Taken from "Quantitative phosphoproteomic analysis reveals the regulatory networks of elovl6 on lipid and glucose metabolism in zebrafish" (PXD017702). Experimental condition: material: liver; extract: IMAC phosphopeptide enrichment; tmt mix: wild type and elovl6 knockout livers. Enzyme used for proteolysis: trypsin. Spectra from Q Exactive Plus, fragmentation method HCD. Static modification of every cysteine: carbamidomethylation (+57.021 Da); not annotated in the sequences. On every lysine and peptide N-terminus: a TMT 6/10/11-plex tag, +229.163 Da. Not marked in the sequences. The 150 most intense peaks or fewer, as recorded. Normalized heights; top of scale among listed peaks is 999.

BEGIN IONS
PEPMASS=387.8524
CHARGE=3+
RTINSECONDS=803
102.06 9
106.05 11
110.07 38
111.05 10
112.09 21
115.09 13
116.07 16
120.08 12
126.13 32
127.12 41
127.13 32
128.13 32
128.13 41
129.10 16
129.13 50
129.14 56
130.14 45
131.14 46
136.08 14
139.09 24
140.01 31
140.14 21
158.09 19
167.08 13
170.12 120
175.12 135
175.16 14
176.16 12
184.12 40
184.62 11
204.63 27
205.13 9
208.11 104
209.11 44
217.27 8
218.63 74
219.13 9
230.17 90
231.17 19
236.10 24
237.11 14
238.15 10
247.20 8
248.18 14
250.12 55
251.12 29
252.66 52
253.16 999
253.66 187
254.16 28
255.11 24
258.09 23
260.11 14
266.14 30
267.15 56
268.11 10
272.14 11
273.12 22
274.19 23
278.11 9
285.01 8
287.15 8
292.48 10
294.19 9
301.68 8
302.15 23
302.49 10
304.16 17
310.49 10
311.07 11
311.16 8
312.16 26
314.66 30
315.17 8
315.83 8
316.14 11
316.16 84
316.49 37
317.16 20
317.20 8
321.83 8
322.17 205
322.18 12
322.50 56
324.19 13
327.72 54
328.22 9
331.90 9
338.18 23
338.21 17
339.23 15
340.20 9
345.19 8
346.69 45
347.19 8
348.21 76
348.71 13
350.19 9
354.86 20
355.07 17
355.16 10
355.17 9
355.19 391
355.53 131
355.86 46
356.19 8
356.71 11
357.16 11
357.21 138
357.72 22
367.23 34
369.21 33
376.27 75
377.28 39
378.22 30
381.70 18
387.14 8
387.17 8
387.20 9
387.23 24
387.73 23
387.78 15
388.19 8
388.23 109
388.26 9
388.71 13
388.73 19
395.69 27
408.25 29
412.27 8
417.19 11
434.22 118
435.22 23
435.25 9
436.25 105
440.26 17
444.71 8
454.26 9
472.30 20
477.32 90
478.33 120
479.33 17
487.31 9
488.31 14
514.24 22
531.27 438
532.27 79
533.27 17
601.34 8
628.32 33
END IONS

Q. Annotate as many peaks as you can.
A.
* 175.12 = y1 +R
* 274.19 = y2 +V
* 434.22 = y3 +C
* 531.27 = y4 +P
* 266.14 = y4++
* 628.32 = y5 +P
* 314.66 = y5++
* 367.23 = b1 +H
* 184.12 = b1++
* 316.14 = b3++ +S[Phospho]P
* 158.09 = y1-NH3
* 417.19 = y3-NH3
* 514.24 = y4-NH3
* 436.25 = b2-H3PO4
* 218.63 = b2-H3PO4++
* 267.15 = b3-H3PO4++
* 395.69 = b5-H3PO4++
* 339.23 = a1
* 355.19 = p-H3PO4+++
* 357.16 = PCV internal
* 110.07 = Imm-H
* 112.09 = Imm-R-NH3
* 230.17 = intact tag
* 126.13 = reporter
* 127.12 = reporter
* 127.13 = reporter
* 128.13 = reporter
* 128.13 = reporter
* 129.13 = reporter
* 129.14 = reporter
* 130.14 = reporter
* 131.14 = reporter
* 184.62 = b1++ iso1
* 219.13 = b2-H3PO4++ iso1
* 231.17 = intact tag iso1
* 315.17 = y5++ iso1
* 355.53 = p-H3PO4+++ iso1
* 355.86 = p-H3PO4+++ iso2
* 356.19 = p-H3PO4+++ iso3
* 435.22 = y3 iso1
* 532.27 = y4 iso1
* 533.27 = y4 iso2

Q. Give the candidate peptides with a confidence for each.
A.
- HS[Phospho]PPCVR	0.99

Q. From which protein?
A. Phosphoribosyl pyrophosphate synthase-associated protein 1 isoform X1 (prpsap1, A0AC58IL06), residues 211 to 217.

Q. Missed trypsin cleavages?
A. No missed sites.